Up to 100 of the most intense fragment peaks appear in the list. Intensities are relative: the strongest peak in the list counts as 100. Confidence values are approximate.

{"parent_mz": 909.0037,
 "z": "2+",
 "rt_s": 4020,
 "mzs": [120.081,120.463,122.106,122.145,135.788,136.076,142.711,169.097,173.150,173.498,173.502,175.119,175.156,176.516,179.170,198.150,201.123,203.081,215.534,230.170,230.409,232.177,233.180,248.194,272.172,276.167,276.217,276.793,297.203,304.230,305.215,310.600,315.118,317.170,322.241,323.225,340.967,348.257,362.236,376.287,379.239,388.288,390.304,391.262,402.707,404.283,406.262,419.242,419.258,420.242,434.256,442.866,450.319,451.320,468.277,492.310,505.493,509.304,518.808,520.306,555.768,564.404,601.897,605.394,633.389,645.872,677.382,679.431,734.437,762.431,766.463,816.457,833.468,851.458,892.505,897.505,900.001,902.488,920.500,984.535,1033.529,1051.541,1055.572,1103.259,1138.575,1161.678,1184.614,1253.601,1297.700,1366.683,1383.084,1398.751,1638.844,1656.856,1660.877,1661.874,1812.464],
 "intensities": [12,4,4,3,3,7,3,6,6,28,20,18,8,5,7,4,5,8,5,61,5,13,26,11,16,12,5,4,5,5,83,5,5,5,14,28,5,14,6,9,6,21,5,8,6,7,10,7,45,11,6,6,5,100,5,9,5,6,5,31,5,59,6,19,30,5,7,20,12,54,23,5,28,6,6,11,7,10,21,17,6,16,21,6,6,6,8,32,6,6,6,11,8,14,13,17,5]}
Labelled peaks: 451.320 = y1; 305.215 = intact tag; 564.404 = y2; 762.431 = b4; 419.258 = b1; 1253.601 = b9; 520.306 = b2; 633.389 = b3; 833.468 = b5; 766.463 = y4; 920.500 = b6; 1055.572 = y7; 679.431 = y3; 605.394 = a3; 984.535 = y6; 1051.541 = b7; 734.437 = a4; 897.505 = y5; 1398.751 = y10; 902.488 = b6-H2O; 492.310 = a2; 1184.614 = y8; 391.262 = a1; 900.001 = prec-H2O++; 892.505 = a6; 1138.575 = b8; 1366.683 = b10; 1033.529 = b7-H2O; 1297.700 = y9
Suggested sequence: (tmtpro)-NTLEASMSDLK(tmtpro)
Confidence in the match: 99%
Alternatives: none
Modified residues: a TMTpro tag on the N-terminus and a TMTpro tag on K11
Precursor mass error: +1.7 ppm
Cleavages seen: 10 of 10
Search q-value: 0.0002
Taxon: Rattus norvegicus
Observed mass: 1815.993 Da

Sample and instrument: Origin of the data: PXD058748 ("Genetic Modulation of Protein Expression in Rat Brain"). In terms of species, the sample is from Rattus norvegicus. Sample conditions: material: whole brain. Proteolytic enzyme: trypsin. Fragmentation by HCD; spectra measured on Orbitrap Fusion.